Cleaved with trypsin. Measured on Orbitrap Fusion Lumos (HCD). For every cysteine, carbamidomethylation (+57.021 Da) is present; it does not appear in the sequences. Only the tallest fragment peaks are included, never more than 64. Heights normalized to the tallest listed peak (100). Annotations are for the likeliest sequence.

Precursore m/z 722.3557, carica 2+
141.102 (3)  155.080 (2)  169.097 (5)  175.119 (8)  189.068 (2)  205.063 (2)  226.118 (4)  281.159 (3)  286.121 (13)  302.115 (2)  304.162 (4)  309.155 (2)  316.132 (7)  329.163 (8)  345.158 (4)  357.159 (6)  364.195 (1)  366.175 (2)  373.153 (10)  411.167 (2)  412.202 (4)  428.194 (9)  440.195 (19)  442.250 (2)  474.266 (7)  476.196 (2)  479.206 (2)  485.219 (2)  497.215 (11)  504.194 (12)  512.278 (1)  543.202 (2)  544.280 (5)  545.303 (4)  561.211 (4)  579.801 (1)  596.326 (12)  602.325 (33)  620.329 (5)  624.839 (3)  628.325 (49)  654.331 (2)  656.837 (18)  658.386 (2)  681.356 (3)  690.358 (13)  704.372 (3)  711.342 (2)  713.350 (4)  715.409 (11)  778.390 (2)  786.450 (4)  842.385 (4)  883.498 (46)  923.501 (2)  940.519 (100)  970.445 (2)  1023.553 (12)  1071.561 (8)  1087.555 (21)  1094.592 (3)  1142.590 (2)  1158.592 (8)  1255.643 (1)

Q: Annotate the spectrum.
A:
* 175.119 = y1
* 304.162 = y2
* 474.266 = y4
* 545.303 = y5
* 602.325 = y6
* 715.409 = y7
* 786.450 = y8
* 883.498 = y9
* 442.250 = y9^2
* 940.519 = y10
* 1087.555 = y11
* 544.280 = y11^2
* 1158.592 = y12
* 579.801 = y12^2
* 1255.643 = y13
* 628.325 = y13^2
* 656.837 = y14^2
* 189.068 = b2
* 286.121 = b3
* 357.159 = b4
* 504.194 = b5
* 561.211 = b6
* 842.385 = b9
* 970.445 = b11
* 923.501 = y10-17
* 1023.553 = y11-64
* 512.278 = y11-64^2
* 1094.592 = y12-64
* 596.326 = y13-64^2
* 624.839 = y14-64^2
* 440.195 = b5-64
* 497.215 = b6-64
* 543.202 = b6-18
* 778.390 = b9-64
* 329.163 = a4
* 476.196 = a5
* 690.358 = prec-64^2
* 713.350 = prec-18^2
* 141.102 = internal PA-28
* 155.080 = internal GP
* 169.097 = internal PA
* 205.063 = internal M(ox)G
* 226.118 = internal GPA
* 302.115 = internal M(ox)GP
* 316.132 = internal PAM(ox)
* 373.153 = internal GPAM(ox)

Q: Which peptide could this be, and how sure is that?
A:
* MGPAM(ox)GPALGAGIER - 99%

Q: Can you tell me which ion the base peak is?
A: The annotation at m/z 940.519 is y10, which stands for the last 10 residues (GPALGAGIER), charge 1+.